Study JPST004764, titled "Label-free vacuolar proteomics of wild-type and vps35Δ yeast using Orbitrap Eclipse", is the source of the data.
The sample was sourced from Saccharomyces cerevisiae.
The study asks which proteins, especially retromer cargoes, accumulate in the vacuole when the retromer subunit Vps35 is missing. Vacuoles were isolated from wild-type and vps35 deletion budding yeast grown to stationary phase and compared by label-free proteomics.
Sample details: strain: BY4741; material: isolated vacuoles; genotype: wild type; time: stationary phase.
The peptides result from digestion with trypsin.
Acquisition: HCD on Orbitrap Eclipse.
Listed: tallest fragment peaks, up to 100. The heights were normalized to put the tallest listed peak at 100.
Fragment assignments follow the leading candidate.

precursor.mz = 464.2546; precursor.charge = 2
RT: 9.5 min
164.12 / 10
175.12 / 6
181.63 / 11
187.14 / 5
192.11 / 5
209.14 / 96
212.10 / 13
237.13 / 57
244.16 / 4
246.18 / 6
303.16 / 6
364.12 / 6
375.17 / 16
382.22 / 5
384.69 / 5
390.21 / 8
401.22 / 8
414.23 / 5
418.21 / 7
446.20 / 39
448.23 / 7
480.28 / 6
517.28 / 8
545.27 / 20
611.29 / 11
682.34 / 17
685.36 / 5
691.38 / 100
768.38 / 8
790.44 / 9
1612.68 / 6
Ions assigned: y2 (246.18), y4 (480.28), y6 (691.38), y7 (790.44), b2 (237.13), b4 (448.23), b5 (611.29), a2 (209.14), internal-PN (212.10), internal-PNY (375.17), internal-PNYA (446.20), internal-PNYAV (545.27)
Proposed sequence: HVPNYAVK, 0.99
PTMs: none | Chemical formula: C43H66N12O11 | Precursor error: -3.0 ppm | Cleavages seen: 5 of 7 | Protein: Dehydrodolichyl diphosphate synthase complex subunit NUS1 (NUS1, Q12063) | Residues: 226-233 | Measured neutral mass: 926.495 Da